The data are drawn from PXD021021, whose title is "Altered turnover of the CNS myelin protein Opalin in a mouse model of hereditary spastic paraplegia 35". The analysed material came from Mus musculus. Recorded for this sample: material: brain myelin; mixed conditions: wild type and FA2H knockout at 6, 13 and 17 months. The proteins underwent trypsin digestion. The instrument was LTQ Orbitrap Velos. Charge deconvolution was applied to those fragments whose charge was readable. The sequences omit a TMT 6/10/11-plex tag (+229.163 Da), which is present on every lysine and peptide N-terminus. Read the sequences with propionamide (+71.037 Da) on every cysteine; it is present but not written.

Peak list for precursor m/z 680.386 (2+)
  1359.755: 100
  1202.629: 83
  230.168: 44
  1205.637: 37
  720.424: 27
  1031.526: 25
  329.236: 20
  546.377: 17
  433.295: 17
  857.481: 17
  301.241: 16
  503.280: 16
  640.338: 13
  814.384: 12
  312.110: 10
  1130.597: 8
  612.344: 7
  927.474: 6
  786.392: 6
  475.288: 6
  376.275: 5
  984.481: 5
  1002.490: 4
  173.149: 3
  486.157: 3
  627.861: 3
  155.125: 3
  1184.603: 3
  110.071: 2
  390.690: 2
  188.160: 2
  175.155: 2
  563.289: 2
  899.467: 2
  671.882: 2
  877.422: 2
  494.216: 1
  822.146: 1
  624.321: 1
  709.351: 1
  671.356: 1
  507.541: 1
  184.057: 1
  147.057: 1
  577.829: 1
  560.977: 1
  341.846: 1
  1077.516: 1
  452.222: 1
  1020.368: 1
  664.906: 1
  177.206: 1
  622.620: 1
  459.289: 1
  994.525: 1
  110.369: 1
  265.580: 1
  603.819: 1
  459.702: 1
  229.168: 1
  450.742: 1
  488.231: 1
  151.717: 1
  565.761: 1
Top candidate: VCHCLGK, 99%
Molecular formula: C53[13C]8H104N14[15N]2O14S2
Theoretical neutral mass: 1358.7568 Da
Matched intensity: 65%
Taxon: Mus musculus
Explained peaks:
  1359.755: 100 parent
  1202.629: 83 ?
  230.168: 44 cleaved tag
  1205.637: 37 ?
  720.424: 27 y4
  1031.526: 25 y6
  329.236: 20 b1
  546.377: 17 y3
  433.295: 17 y2
  857.481: 17 y5
  301.241: 16 a1
  503.280: 16 b2
  640.338: 13 b3
  814.384: 12 b4
  312.110: 10 ?
  1130.597: 8 ?
  612.344: 7 a3
  927.474: 6 b5
  786.392: 6 a4
  475.288: 6 a2
  376.275: 5 y1
  984.481: 5 b6
  1002.490: 4 ?
  173.149: 3 ?
  486.157: 3 internal CHC
  627.861: 3 ?
  155.125: 3 ?
  1184.603: 3 ?
  110.071: 2 imm. H
  390.690: 2 ?
  188.160: 2 ?
  175.155: 2 ?
  563.289: 2 ?
  899.467: 2 a5
  671.882: 2 ?
  877.422: 2 ?
  494.216: 1 ?
  822.146: 1 ?
  624.321: 1 ?
  709.351: 1 ?
  671.356: 1 ?
  507.541: 1 ?
  184.057: 1 ?
  147.057: 1 ?
  577.829: 1 ?
  560.977: 1 ?
  341.846: 1 ?
  1077.516: 1 ?
  452.222: 1 ?
  1020.368: 1 ?
  664.906: 1 ?
  177.206: 1 ?
  622.620: 1 ?
  459.289: 1 ?
  994.525: 1 ?
  110.369: 1 ?
  265.580: 1 ?
  603.819: 1 ?
  459.702: 1 ?
  229.168: 1 ?
  450.742: 1 ?
  488.231: 1 ?
  151.717: 1 ?
  565.761: 1 ?